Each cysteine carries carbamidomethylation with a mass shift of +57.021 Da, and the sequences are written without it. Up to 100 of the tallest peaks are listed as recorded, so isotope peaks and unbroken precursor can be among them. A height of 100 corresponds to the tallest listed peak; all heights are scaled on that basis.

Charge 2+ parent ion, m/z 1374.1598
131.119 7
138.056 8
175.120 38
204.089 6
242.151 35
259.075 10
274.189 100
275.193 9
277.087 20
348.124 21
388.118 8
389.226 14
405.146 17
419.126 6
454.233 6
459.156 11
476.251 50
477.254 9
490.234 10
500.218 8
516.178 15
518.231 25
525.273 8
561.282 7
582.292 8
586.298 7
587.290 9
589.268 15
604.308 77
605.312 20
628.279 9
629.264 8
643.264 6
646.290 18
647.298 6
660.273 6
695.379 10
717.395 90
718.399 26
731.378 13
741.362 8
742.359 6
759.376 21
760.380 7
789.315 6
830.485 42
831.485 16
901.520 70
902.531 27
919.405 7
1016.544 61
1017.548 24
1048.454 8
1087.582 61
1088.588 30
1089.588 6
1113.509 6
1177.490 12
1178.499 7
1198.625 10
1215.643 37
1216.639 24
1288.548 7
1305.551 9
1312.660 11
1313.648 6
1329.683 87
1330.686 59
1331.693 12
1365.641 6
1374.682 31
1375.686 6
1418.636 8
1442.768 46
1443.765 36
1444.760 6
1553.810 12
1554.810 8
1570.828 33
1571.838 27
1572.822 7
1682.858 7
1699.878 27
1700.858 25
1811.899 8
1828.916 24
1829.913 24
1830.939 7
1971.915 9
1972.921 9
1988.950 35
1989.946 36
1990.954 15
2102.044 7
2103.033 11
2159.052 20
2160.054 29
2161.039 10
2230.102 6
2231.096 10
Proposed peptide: LQM[Oxidation]EAGLCEEQLNQADALLQSDVR
How sure: 0.99
Alternative assignments: none
Formula: C112H187N33O43S2
Precursor mass error: +5.4 ppm
Explained intensity: 90%
Bonds covered: 20 of 23
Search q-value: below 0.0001
Source protein: Plectin (PLEC, Q15149)
Taxon: Homo sapiens
Measured neutral mass: 2746.305 Da
Order not fixed by the main ion series: L1-Q2, M3-E4, S21-D22
Matched peaks:
- y1+, 175.120
- b2+, 242.151
- M[Oxidation]E-H2O internal, 259.075
- y2+, 274.189
- y2+ M+1, 275.193
- M[Oxidation]E internal, 277.087
- M[Oxidation]EA internal, 348.124
- QM[Oxidation]E internal, 405.146
- CEE internal, 419.126
- b4-CH4SO+, 454.233
- y4+, 476.251
- y4+ M+1, 477.254
- a4+, 490.234
- b4-H2O+, 500.218
- b4+, 518.231
- b5-CH4SO+, 525.273
- b6-CH4SO+, 582.292
- y5-H2O+, 586.298
- b5+, 589.268
- y5+, 604.308
- y5+ M+1, 605.312
- b6-H2O+, 628.279
- b6-NH3+, 629.264
- b6+, 646.290
- b6+ M+1, 647.298
- b7-CH4SO+, 695.379
- y6+, 717.395
- y6+ M+1, 718.399
- a7+, 731.378
- b7-H2O+, 741.362
- b7-H2O+ M+1, 742.359
- b7+, 759.376
- b7+ M+1, 760.380
- y7+, 830.485
- y7+ M+1, 831.485
- y8+, 901.520
- y8+ M+1, 902.531
- b8+, 919.405
- y9+, 1016.544
- y9+ M+1, 1017.548
- b9+, 1048.454
- y10+, 1087.582
- y10+ M+1, 1088.588
- y10+ M+2, 1089.588
- b10+, 1177.490
- b10+ M+1, 1178.499
- y11-NH3+, 1198.625
- y11+, 1215.643
- y11+ M+1, 1216.639
- b11+, 1305.551
- y12-NH3+, 1312.660
- y12+, 1329.683
- y12+ M+1, 1330.686
- y12+ M+2, 1331.693
- precursor-NH3++, 1365.641
- b12+, 1418.636
- y13+, 1442.768
- y13+ M+1, 1443.765
- y13+ M+2, 1444.760
- y14-NH3+, 1553.810
- y14-NH3+ M+1, 1554.810
- y14+, 1570.828
- y14+ M+1, 1571.838
- y15-NH3+, 1682.858
- y15+, 1699.878
- y16-NH3+, 1811.899
- y16+, 1828.916
- y16+ M+1, 1829.913
- y17-NH3+, 1971.915
- y17-NH3+ M+1, 1972.921
- y17+, 1988.950
- y17+ M+1, 1989.946
- y17+ M+2, 1990.954
- y18+, 2102.044
- y18+ M+1, 2103.033
- y19+, 2159.052
- y19+ M+1, 2160.054
- y20+, 2230.102
- y20+ M+1, 2231.096

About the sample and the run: Sample species: Homo sapiens. Experimental condition: material: integrin adhesion complexes from keratinocytes; time: 72 h culture; extract: DTBP-crosslinked integrin adhesion complex isolation, in-gel trypsin digestion. The proteins were cleaved with trypsin. Measured on Q Exactive HF.